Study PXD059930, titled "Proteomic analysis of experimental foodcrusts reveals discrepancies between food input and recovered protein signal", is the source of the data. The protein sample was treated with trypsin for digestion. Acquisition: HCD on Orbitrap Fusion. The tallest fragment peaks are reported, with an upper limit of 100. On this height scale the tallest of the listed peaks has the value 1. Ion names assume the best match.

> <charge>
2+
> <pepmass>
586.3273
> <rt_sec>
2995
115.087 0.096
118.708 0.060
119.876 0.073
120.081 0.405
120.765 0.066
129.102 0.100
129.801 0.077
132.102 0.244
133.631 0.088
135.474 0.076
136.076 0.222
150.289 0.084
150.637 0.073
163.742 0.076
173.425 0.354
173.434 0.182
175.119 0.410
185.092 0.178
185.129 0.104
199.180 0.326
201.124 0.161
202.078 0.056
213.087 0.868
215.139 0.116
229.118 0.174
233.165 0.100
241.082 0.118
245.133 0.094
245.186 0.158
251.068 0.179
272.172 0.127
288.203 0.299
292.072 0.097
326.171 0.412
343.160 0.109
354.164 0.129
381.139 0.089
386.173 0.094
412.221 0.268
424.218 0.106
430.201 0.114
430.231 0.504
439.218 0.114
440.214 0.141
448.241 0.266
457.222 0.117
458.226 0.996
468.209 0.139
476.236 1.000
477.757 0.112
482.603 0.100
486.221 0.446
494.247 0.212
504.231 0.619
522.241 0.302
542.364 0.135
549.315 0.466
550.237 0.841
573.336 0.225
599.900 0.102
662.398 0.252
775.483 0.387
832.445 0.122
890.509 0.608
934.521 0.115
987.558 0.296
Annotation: y7+ at 890.51, y4+ at 549.32, internal-PDL at 326.17, y1+ at 175.12, immonium F at 120.08, y6+ at 775.48, y2+ at 288.20, y8+ at 987.56, y5+ at 662.40, b2+ at 185.09
Best hit: (ac)-AAPDLLFNLR
ID confidence: 99%
Could also be: none close
Modified residues: acetylation on the N-terminus
Molecular formula: C54H86N14O15
Calculated mass: 1170.6397 Da
Error: +0.3 ppm
Bonds covered: 7 of 9
Organism: Beta vulgaris
Neutral mass: 1170.640 Da